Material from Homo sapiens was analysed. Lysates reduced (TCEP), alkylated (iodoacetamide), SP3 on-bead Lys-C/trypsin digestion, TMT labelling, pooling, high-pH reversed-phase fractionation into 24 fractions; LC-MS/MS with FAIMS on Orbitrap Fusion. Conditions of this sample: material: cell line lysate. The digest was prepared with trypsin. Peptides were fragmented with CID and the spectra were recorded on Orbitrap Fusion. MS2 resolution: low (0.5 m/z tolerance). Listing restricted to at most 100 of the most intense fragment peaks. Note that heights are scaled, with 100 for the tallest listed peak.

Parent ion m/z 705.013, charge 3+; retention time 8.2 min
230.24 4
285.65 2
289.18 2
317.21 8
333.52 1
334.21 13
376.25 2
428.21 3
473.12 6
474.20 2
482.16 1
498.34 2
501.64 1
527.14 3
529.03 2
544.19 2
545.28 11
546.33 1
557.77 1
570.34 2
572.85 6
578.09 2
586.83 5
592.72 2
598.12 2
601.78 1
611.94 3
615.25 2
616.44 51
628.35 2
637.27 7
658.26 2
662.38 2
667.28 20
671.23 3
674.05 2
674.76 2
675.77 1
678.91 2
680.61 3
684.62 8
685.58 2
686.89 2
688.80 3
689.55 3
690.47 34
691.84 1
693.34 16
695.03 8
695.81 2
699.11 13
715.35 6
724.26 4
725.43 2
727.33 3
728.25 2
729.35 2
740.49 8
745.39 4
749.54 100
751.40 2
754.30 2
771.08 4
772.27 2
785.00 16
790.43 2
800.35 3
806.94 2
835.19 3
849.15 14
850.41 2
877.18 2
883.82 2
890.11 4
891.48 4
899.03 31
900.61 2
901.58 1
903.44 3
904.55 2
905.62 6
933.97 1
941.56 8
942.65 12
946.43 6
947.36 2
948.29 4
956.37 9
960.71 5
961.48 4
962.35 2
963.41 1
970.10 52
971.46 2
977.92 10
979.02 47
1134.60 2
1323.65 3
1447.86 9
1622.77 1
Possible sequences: no confident match
Measured neutral mass: 2112.017 Da